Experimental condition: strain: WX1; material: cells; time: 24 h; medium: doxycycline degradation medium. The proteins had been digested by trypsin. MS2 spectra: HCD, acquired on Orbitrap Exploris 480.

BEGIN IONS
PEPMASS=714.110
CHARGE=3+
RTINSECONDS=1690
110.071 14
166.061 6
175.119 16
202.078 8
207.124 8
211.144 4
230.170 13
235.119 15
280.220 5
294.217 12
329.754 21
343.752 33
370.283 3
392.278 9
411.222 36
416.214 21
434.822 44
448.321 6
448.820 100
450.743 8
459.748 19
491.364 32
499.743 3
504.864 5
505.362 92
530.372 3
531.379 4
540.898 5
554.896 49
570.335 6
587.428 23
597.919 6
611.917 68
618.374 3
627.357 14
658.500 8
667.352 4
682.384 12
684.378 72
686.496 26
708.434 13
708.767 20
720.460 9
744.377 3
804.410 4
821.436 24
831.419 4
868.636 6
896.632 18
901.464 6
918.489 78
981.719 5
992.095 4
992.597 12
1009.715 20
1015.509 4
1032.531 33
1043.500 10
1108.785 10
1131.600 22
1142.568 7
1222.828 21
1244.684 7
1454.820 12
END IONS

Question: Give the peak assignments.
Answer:
175.119 y1 +R
570.335 y5
627.357 y6 +G
684.378 y7 +G
821.436 y8 +H
411.222 y8 2+
918.489 y9 +P
459.748 y9 2+
1032.531 y10 +N
1131.600 y11 +V
1244.684 y12 +I
1454.820 y14 +PL
587.428 b1 +[+229.1629]-K[+229.1629]
294.217 b1 2+
686.496 b2 +V
343.752 b2 2+
392.278 b3 2+ +P
896.632 b4 +L
448.820 b4 2+
1009.715 b5 +I
505.362 b5 2+
1108.785 b6 +V
554.896 b6 2+
1222.828 b7 +N
611.917 b7 2+
667.352 y7-NH3
804.410 y8-NH3
901.464 y9-NH3
1015.509 y10-NH3
720.460 b9-NH3 2+
658.500 a2
868.636 a4
981.719 a5
708.434 prec-NH3 3+
207.124 PH-CO internal
211.144 PL internal
235.119 PH internal
110.071 H immonium
230.170 intact tag
708.767 prec-NH3 3+ 13C

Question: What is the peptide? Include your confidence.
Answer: [+229.1629]-K[+229.1629]VPLIVNPHGGPQGIR (99%)

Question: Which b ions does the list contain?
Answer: b1, b2, b3, b4, b5, b6 and b7.

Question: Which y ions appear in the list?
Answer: y1, y5, y6, y7, y8, y9, y10, y11, y12 and y14.